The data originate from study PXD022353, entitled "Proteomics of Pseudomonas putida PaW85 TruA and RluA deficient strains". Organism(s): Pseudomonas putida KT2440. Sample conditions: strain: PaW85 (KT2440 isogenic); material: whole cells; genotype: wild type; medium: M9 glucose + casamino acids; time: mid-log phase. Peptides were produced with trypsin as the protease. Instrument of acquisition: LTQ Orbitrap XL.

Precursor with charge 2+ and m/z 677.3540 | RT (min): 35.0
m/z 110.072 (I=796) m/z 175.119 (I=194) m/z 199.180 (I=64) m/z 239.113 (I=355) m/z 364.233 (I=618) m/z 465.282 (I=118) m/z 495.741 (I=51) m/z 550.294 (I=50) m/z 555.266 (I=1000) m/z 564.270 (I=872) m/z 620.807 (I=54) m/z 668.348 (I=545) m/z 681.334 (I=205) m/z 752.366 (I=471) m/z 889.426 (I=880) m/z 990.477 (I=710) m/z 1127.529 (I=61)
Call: IIHTHATANGYR [0.99]
Modifications: none | Elemental formula: C59H92N20O17 | Calculated monoisotopic mass: 1352.6949 Da | Explained intensity: 99% | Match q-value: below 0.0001 | Protein's organism: Pseudomonas putida | Neutral mass: 1352.693 Da | Residues whose order the peaks leave open: T7-Y11
Peak annotations: imm H at 110.072, y1 at 175.119, a2 at 199.180, int HT at 239.113, b3 at 364.233, b4 at 465.282, y9²⁺ at 495.741, y10-H2O²⁺ at 555.266, y10²⁺ at 564.270, y11²⁺ at 620.807, parent-H2O²⁺ at 668.348, y6 at 681.334, y7 at 752.366, y8 at 889.426, y9 at 990.477, y10 at 1127.529